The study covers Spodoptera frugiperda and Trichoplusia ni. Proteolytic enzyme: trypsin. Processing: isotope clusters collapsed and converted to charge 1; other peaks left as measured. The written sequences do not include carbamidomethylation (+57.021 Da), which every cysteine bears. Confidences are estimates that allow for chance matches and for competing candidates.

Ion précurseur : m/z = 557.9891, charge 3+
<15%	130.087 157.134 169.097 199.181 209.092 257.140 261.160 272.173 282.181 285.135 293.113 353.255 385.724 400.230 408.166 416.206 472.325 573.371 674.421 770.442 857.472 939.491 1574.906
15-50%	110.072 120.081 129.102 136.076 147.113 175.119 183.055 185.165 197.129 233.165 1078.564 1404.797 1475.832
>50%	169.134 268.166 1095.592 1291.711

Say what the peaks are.
| m/z | ion |
|---|---|
| 169.097 | PA internal |
| 169.134 | a2 |
| 175.119 | y1 |
| 197.129 | b2 |
| 268.166 | b3 |
| 282.181 | ALP internal |
| 400.230 | y3 |
| 674.421 | b7 |
| 1078.564 | y9-NH3 |
| 1095.592 | y9 |
| 1291.711 | y11 |
| 1404.797 | y12 |
| 1475.832 | y13 |
| 1574.906 | y14 |

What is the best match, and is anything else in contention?
PVALPVPALEERPQR, very high, 99%

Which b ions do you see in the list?
b2, b3 and b7.